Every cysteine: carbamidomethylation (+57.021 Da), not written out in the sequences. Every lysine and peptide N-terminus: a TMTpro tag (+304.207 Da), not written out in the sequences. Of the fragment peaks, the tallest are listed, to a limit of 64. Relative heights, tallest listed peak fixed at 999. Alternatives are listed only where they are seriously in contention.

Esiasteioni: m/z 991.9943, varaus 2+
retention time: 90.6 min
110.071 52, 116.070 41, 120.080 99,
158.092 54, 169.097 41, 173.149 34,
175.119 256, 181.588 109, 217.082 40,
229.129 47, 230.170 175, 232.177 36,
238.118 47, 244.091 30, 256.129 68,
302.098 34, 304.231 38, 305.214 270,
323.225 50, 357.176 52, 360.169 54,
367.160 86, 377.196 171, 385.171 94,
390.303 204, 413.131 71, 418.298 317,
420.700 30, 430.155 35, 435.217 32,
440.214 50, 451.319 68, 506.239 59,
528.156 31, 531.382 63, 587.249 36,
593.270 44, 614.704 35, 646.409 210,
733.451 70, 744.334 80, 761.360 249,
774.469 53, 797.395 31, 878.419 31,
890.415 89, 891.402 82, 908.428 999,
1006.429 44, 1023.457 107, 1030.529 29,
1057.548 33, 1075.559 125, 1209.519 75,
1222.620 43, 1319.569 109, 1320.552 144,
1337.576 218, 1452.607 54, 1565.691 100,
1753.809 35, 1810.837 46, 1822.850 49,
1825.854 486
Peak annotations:
120.080,Imm-F
158.092,y1-NH3
169.097,internal PA
175.119,y1
217.082,internal SE
229.129,y2-NH3
238.118,internal PAS-H2O
244.091,internal DQ
256.129,internal PAS
302.098,internal GED
305.214,intact tag
357.176,internal LDQ
360.169,y3-NH3
377.196,y3
385.171,internal PASE
390.303,a1
418.298,b1
430.155,internal DQGE
506.239,y4
531.382,b2
587.249,internal PASEMA
593.270,y5
646.409,b3
744.334,y7-NH3
761.360,y7
774.469,b4
890.415,y8-H2O
891.402,y8-NH3
908.428,y8
1006.429,y9-NH3
1023.457,y9
1057.548,b7-H2O
1075.559,b7
1209.519,y11
1222.620,b8
1319.569,y12-H2O
1320.552,y12-NH3
1337.576,y12
1452.607,y13
1565.691,y14
Best candidate: ILDQGEDFPASEMAR
Estimated confidence: 0.99
Mods: only the fixed ones | Theoretical neutral mass: 1981.9740 Da | Share of listed intensity explained: 74% | Cleavages seen: 11 of 14 | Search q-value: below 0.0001 | From protein: Endoplasmic reticulum resident protein 29 (Erp29, P57759) | Species: Mus musculus | Precursor neutral mass: 1981.974 Da | Order not fixed by the main ion series: G5-E6, P9-A10, M13-A14

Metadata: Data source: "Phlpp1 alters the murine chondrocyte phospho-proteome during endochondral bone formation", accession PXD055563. Species: Mus musculus. Sample details: material: chondrocytes; extract: total protein (unenriched); fraction: 06. Digestion of the proteins employed trypsin. Note that the instrument was Orbitrap Fusion Lumos.